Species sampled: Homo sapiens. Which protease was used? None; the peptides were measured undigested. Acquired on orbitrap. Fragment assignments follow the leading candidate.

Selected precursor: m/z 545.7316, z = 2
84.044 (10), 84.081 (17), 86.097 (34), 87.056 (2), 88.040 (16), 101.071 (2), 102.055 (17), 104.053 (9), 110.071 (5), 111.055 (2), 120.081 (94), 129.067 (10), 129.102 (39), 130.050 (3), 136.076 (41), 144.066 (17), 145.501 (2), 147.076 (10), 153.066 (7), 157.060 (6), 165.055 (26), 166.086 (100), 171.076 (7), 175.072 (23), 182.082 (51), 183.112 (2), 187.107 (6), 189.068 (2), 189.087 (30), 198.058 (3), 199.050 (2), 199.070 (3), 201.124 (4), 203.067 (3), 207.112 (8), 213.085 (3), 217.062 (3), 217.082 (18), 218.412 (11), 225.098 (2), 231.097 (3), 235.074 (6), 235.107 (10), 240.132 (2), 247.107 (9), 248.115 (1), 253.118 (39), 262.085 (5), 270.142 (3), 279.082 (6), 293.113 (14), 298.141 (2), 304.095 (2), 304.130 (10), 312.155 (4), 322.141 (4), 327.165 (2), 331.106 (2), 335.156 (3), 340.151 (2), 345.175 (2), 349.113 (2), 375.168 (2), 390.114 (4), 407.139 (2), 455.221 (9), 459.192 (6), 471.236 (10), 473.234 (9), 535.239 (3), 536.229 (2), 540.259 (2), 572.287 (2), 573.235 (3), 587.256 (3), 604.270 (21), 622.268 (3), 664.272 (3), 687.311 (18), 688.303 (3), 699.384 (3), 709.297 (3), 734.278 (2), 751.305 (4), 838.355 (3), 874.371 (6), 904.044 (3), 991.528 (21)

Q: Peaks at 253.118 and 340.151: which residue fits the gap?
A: The spacing of 87.033 matches serine (S), whose residue mass is 87.032.

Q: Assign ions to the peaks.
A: 166.086: y1, 120.081: Imm-F, 253.118: y2, 189.087: a2, 175.072: int SS, 604.270: b5, 217.082: b2, 687.311: b6-CH4SO, 84.081: Imm-K-NH3, 88.040: a1, 84.044: Imm-Q-NH3, 235.107: y2-H2O, 147.076: int SS-CO, 455.221: b4-H2O, 473.234: b4, 104.053: Imm-M, 235.074: int M[Oxidation]S, 874.371: y7, 157.060: int SS-H2O, 279.082: int MM[Oxidation], 322.141: y3-H2O, 751.305: b6, 587.256: b5-NH3, 535.239: int KQMM[Oxidation], 199.070: b2-H2O, 838.355: b7, 217.062: int M[Oxidation]S-H2O, 340.151: y3, 407.139: int QMM[Oxidation], 101.071: Imm-Q, 734.278: b6-NH3, 345.175: b3, 327.165: b3-H2O

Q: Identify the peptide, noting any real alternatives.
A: {"DTKQMM[Oxidation]SSF": 0.95}